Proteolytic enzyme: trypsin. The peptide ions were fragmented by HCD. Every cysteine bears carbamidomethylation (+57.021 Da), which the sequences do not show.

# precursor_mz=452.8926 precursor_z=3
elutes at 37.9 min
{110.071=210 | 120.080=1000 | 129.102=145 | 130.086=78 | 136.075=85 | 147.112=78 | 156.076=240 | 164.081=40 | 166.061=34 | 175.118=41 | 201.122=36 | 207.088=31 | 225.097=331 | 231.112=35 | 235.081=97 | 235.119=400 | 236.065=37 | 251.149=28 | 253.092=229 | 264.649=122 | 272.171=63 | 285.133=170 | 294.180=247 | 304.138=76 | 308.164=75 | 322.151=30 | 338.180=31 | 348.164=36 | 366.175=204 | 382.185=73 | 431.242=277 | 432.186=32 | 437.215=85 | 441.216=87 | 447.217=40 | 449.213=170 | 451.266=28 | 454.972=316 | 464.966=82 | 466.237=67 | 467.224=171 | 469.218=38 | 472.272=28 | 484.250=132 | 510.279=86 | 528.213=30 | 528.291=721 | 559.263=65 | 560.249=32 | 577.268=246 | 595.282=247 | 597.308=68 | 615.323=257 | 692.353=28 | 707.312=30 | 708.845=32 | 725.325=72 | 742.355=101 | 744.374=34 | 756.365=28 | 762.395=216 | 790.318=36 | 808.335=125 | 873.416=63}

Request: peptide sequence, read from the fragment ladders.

Precursor: m/z 452.8926; charge: 3+; neutral mass: 1355.656 Da.

y series, read from the C-terminus, starting from water plus a proton (19.018):
y1 147.112: +128.094 = K
y2 294.180: +147.068 = F
y3 431.242: +137.062 = H
y4 528.291: +97.049 = P
y5 615.323: +87.032 = S
y6 762.395: +147.072 = F
Beyond the last y ion, up to the whole peptide (MH+): 594.27 = residues left unassigned

b series from the N-terminal end, starting value H+ (1.007):
b2 253.092: +252.085 = perhaps D + H (order unknown)
b3 366.175: +113.083 = L/I
b4 467.224: +101.049 = T
b5 595.282: +128.058 = Q
b6 742.355: +147.073 = F

Result: {252.085}LTQFSPHFK, incomplete where a mass is shown. L = Leu or Ile.

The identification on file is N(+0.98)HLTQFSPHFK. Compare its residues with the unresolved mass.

252.085 Da is N(+0.98)H, whose residues add up to 252.086.
Its calculated mass is 1355.662 Da, and the precursor gives 1355.656.

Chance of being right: 0.99
Peak assignments: 120.080 immonium F; 528.291 y4; 235.119 int(PH); 225.097 a2; 431.242 y3; 615.323 y5; 294.180 y2; 595.282 b5; 577.268 b5-H2O; 253.092 b2; 762.395 y6; 110.071 immonium H; 366.175 b3; 467.224 b4; 449.213 b4-H2O; 285.133 int(HF); 129.102 y1-H2O; 264.649 y4^2; 742.355 b6; 235.081 b2-H2O; 510.279 y4-H2O; 437.215 y7-NH3^2; 147.112 y1; 130.086 y1-NH3; 304.138 int(SPH-H2O); 308.164 y5^2; 382.185 int(PHF); 725.325 b6-NH3; 597.308 y5-H2O; 873.416 y7-NH3; 447.217 prec-NH3^3; 469.218 int(FSPH); 236.065 b2-NH3; 348.164 b3-H2O; 744.374 y6-H2O; 338.180 a3; 322.151 int(SPH); 251.149 int(HL)